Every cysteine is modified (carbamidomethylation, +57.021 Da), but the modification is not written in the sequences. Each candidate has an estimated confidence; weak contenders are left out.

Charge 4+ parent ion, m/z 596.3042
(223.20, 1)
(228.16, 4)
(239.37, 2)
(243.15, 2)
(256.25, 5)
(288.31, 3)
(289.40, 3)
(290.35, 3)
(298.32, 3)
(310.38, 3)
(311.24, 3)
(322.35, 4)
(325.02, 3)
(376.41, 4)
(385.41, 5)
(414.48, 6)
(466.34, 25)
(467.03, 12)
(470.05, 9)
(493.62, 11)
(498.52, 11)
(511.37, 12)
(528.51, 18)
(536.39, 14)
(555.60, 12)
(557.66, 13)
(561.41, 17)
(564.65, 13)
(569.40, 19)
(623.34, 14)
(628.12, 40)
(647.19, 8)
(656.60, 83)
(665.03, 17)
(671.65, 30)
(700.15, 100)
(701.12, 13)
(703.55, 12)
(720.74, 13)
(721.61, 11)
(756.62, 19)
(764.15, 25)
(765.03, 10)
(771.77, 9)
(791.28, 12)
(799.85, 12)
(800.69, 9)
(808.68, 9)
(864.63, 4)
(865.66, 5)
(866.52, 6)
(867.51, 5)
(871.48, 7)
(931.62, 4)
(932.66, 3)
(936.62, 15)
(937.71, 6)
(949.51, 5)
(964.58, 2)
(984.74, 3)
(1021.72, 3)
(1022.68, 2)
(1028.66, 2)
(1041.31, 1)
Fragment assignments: no ion series assigned
Interpretation: none found

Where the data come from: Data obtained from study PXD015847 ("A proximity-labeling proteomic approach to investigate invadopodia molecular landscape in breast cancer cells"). Taxon: Homo sapiens. Peptides were produced with trypsin as the protease. Mass spectrometer used: LTQ Orbitrap Velos. Low-resolution MS/MS; allow 0.5 m/z on fragment masses.